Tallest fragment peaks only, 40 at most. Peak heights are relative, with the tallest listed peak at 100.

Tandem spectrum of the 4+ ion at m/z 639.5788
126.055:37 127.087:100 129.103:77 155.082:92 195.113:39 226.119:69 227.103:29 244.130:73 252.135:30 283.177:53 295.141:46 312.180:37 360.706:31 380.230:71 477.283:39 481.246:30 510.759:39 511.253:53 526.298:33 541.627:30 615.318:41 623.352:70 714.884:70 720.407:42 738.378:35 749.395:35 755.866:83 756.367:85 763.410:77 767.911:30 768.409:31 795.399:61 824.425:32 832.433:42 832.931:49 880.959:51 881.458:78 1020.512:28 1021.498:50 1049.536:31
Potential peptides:
1. PPQGGNKPQGPPPPGKPQ(deam)GPPPQGDK (low, 60%)
Peaks accounted for: 738.378 -> y(7), 795.399 -> y(8), 1021.498 -> y(10), 511.253 -> y(10)^2, 749.395 -> y(15)^2, 615.318 -> y(25)^4, 195.113 -> b(2), 481.246 -> b(10)^2, 767.911 -> b(16)^2, 880.959 -> b(18)^2, 129.103 -> y(1)-H2O, 244.130 -> y(2)-H2O, 881.458 -> y(18)-H2O^2, 252.135 -> internal GPP, 283.177 -> internal PGK, 380.230 -> internal PPGK, 477.283 -> internal PPPGK, 768.409 -> b(16)^2 iso1

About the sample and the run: Organism(s): Homo sapiens. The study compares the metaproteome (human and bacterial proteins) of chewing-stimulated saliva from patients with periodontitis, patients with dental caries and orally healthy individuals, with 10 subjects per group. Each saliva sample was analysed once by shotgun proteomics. The sample: material: stimulated saliva; extract: LysC and trypsin digest; method: nano-LC C18 reversed phase, Q Exactive HF, top12 DDA HCD. For these spectra the fragmentation method was HCD.